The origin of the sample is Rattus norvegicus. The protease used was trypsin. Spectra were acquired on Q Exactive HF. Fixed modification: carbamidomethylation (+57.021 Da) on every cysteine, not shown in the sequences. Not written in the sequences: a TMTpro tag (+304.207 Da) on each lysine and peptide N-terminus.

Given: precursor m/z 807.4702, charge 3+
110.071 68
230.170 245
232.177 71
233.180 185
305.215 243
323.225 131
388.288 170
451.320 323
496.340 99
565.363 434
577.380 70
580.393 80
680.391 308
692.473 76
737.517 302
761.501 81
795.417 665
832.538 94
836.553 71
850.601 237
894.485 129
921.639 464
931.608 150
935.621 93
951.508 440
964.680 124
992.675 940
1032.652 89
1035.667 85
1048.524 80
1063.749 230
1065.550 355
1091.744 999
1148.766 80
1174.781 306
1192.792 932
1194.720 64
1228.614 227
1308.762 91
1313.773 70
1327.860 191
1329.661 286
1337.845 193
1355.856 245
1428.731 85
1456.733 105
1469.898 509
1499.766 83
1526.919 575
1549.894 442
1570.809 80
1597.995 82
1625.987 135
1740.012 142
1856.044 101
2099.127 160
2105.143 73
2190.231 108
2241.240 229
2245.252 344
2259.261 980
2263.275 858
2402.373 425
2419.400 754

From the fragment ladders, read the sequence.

Taking the precursor at m/z 807.4702 with its charge of 3+, we get a neutral mass of 2419.389 Da.

Reading the y ions from the C-terminus, with water plus a proton (19.018) as the start:
y1 451.320: +432.302 = K(+304.21)
y2 565.363: +114.043 = N
y3 680.391: +115.028 = perhaps D
y4 795.417: +115.026 = D
y5 894.485: +99.068 = V
y6 951.508: +57.023 = G
y7 1065.550: +114.042 = N
y8 1228.614: +163.064 = Y
y9 1329.661: +101.047 = T
y10 1428.731: +99.070 = V
y11 1499.766: +71.035 = A
y12 1570.809: +71.043 = A
Gap from the last y ion to MH+: 849.59 = a gap that fits K(+304.21) + L/I, after taking off the terminal +304.21 (order open)

b ladder, starting at 1.007 for a proton, read from the N-terminus:
b1 737.517: +736.510 = K(+304.21) with the terminal +304.21
b2 850.601: +113.084 = L/I
b3 921.639: +71.038 = A
b4 992.675: +71.036 = A
b5 1091.744: +99.069 = V
b6 1192.792: +101.048 = T
b7 1355.856: +163.064 = Y
b8 1469.898: +114.042 = N
b9 1526.919: +57.021 = G
b10 1625.987: +99.068 = V
b12 1856.044: +230.057 = perhaps D + D
Taking water and the last b ion from MH+ leaves 546.34 = a gap that fits K(+304.21) + N (order open)

From these steps alone: KLAAVTYNGVD[115.028 Da]NK. I and L are not distinguished.

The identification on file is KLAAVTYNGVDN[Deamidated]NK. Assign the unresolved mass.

N[Deamidated] accounts for the 115.028 gap (calc. 115.027).
The peptide's calculated mass is 2419.389 Da.

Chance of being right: 0.99
Peak annotations: tag ion at 305.215, y1 at 451.320, y2 at 565.363, y3 at 680.391, b1 at 737.517, y4 at 795.417, b2 at 850.601, y5 at 894.485, b3 at 921.639, y6 at 951.508, a4 at 964.680, b4 at 992.675, y7-NH3 at 1048.524, a5 at 1063.749, y7 at 1065.550, b5 at 1091.744, b6-H2O at 1174.781, b6 at 1192.792, y8 at 1228.614, a7 at 1327.860, y9 at 1329.661, b7-H2O at 1337.845, b7 at 1355.856, y10 at 1428.731, b8 at 1469.898, y11 at 1499.766, b9 at 1526.919, y12 at 1570.809, a10 at 1597.995, b10 at 1625.987, b12 at 1856.044